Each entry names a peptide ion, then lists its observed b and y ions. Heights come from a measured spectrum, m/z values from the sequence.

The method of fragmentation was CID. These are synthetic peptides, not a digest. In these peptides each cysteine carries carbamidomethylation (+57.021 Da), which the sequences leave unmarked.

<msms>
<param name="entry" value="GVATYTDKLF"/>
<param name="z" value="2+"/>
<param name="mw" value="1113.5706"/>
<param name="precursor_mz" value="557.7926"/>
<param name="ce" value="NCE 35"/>
<productMz>949.499 623.340 529.282 475.253 786.403 166.086 836.415 887.451 479.748 958.488 329.182 522.292 492.245 279.170 444.229 228.134 407.265 593.293 708.320 418.711 312.174</productMz>
<abundance>1000 281 270 225 225 191 191 180 169 146 112 112 90 79 79 56 45 34 34 22 11</abundance>
<label>"b9+" "y5+" "y9++" "b9++" "y6+" "y1+" "b8+" "y7+" "y8++" "y8+" "b4+" "y4+" "b5+" "y2+" "y7++" "b3+" "y3+" "b6+" "b7+" "b8++" "y5++"</label>
</msms>

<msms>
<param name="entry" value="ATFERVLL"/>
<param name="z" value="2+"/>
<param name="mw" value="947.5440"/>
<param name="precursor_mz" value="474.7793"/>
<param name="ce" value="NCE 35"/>
<productMz>409.232 817.457 388.737 776.466 704.373 245.186 629.398 173.092 352.690 500.355 605.304 439.261 449.203 344.254 303.156 320.160</productMz>
<abundance>1000 826 728 652 565 250 196 152 152 109 109 98 54 43 22 11</abundance>
<label>"b7++" "b7+" "y6++" "y6+" "b6+" "y2+" "y5+" "b2+" "b6++" "y4+" "b5+" "y7++" "b4+" "y3+" "b5++" "b3+"</label>
</msms>

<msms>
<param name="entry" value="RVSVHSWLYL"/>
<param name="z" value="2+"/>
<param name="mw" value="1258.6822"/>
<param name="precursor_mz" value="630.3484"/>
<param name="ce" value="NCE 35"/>
<productMz>483.269 564.801 426.727 965.532 579.336 295.165 852.448 666.368 442.277 594.329 818.420 333.688 408.249 552.298 681.361</productMz>
<abundance>1000 970 360 250 150 140 130 100 50 50 40 20 20 20 10</abundance>
<label>"b8++" "b9++" "b7++" "b8+" "b5+" "y2+" "b7+" "b6+" "b4+" "y4+" "y6+" "b6++" "y3+" "y9++" "y5+"</label>
</msms>

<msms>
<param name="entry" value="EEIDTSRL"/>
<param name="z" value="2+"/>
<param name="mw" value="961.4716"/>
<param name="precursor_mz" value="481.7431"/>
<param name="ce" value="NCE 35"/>
<productMz>591.310 375.235 476.283 352.701 704.394 288.203 416.196 259.092 372.177 417.222 831.384 296.158 588.251 675.283 833.436</productMz>
<abundance>1000 735 626 530 325 217 169 145 84 60 36 24 24 24 24</abundance>
<label>"y5+" "y3+" "y4+" "y6++" "y6+" "y2+" "b7++" "b2+" "b3+" "y7++" "b7+" "y5++" "b5+" "b6+" "y7+"</label>
</msms>